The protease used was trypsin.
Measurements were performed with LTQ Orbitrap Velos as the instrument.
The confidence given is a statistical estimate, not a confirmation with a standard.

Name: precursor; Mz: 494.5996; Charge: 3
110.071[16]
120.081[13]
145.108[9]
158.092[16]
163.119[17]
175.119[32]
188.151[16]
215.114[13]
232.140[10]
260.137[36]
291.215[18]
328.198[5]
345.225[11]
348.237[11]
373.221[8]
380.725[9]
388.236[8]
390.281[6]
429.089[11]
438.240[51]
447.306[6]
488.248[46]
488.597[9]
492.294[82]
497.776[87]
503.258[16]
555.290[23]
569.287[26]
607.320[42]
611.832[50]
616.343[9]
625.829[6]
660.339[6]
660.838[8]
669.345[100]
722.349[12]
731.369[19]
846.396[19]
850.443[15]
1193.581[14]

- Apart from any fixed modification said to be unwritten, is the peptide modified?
  Yes, the following: an iTRAQ 4-plex tag on the N-terminus and an iTRAQ 4-plex tag on K4.

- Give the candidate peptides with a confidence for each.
  [iTRAQ4plex]-DLDK[iTRAQ4plex]DDFLGR
ID confidence: confident

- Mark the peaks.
  497.776 is y7++ | 492.294 is y4 | 438.240 is b5++ | 611.832 is y9++ | 488.248 is b3 | 607.320 is y5 | 260.137 is b1 | 175.119 is y1 | 569.287 is b7++ | 555.290 is y8++ | 503.258 is internal DK[iTRAQ4plex]D | 158.092 is y1-NH3 | 120.081 is Imm-F | 215.114 is y2-NH3 | 722.349 is y6 | 345.225 is y3 | 232.140 is y2 | 488.597 is prec-H2O+++ | 616.343 is internal LDK[iTRAQ4plex]D | 145.108 is tag ion | 380.725 is b4++ | 388.236 is internal DK[iTRAQ4plex] | 373.221 is b2 | 625.829 is b8++ | 328.198 is y3-NH3

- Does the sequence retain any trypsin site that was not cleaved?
  1: after K4.

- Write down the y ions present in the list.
  y1, y2, y3, y4, y5, y6, y7, y8 and y9.

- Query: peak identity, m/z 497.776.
  The ion observed at m/z 497.776 is y7++. It represents the last 7 residues (KDDFLGR), charge 2+.

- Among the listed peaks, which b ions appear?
  b1, b2, b3, b4, b5, b7 and b8.